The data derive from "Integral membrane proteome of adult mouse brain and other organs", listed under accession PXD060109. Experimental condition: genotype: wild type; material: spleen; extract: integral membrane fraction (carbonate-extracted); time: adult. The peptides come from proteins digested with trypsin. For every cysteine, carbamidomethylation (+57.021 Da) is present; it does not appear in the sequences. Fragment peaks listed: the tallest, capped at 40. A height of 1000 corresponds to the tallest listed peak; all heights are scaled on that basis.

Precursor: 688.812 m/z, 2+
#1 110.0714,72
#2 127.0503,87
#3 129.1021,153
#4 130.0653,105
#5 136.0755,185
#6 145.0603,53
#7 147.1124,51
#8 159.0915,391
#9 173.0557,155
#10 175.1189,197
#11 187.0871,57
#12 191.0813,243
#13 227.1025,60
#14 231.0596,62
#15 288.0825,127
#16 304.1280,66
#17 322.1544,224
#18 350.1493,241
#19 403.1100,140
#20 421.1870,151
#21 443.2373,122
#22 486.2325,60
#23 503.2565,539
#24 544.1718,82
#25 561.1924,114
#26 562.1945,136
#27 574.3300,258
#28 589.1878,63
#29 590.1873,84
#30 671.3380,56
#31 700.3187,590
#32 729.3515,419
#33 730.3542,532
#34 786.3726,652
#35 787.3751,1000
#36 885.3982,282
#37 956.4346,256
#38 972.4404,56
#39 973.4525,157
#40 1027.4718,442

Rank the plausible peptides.
YWAAGQPCPGGGR 99%

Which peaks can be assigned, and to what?
175.1189: y1, 443.2373: y5, 700.3187: y7, 885.3982: y9, 956.4346: y10, 1027.4718: y11, 350.1493: b2, 421.1870: b3, 322.1544: a2, 136.0755: Y immonium, 159.0915: W immonium

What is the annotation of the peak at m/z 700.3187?
The ion y7 gives the peak at m/z 700.3187; it corresponds to the last 7 residues (PCPGGGR), charge 1+.

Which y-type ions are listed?
y1, y5, y7, y9, y10 and y11.

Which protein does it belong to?
Bone marrow proteoglycan (Prg2, Q61878), residues 185 to 197.

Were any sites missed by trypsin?
Count: 0.